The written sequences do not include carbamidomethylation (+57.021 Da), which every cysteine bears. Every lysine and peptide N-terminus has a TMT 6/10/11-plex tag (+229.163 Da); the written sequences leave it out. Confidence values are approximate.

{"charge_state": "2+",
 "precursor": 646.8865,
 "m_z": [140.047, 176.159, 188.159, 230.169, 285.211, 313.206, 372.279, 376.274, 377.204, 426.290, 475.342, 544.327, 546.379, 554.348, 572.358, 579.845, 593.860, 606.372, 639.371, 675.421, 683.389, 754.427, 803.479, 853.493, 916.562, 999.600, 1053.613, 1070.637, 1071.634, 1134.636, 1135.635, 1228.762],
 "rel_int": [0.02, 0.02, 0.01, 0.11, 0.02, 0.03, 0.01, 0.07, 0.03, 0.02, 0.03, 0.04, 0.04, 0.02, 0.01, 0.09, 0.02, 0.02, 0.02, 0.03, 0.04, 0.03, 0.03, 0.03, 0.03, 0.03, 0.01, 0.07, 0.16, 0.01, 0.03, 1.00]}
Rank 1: M(ox)LQEAVK
Estimated confidence: probable, 90%
Modified residues: oxidation on M1
Error: +0.7 ppm
Share of listed intensity explained: 24%
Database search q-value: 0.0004
Residues the ladder does not order: none
What each peak is:
230.169	intact tag
376.274	y1
546.379	y3
683.389	b4-CH4SO
754.427	b5-CH4SO
675.421	y4
853.493	b6-CH4SO
916.562	y6
475.342	y2
803.479	y5
377.204	b1
554.348	b3-CH4SO
426.290	b2-CH4SO

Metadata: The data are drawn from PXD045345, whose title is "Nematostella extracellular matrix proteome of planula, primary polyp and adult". Sample from Nematostella vectensis. The peptides come from proteins digested with trypsin. Measured on Q Exactive.